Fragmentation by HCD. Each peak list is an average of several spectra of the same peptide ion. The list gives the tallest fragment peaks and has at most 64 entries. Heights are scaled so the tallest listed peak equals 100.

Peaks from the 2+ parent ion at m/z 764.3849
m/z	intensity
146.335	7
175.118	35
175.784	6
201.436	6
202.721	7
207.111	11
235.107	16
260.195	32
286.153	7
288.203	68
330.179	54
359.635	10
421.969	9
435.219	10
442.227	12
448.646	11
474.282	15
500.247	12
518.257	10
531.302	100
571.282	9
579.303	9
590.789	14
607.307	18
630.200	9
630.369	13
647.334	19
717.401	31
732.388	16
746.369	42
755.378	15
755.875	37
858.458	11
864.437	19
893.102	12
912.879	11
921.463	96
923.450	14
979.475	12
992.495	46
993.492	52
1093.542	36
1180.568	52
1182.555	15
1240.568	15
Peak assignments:
y4	531.302
y8	921.463
y2	288.203
b3-H2O	330.179
y9 13C	993.492
y11	1180.568
y9	992.495
parent-NH3++	755.875
y10	1093.542
y1	175.118
y6	717.401
y7	864.437
y12++	647.334
b6	607.307
parent-CH4SO++	732.388
b2	235.107
b12	1240.568
parent-H2O++	755.378
y3	474.282
y11++	590.789
y5	630.369
a2	207.111
b5-H2O	518.257
b4	435.219
a6	579.303
Interpretation: FSLSTAGM[+15.9949]SVGWIR - 99%
Modified residues: oxidation on M8
Molecular formula: C68H106N18O20S
Theoretical neutral mass: 1526.7551 Da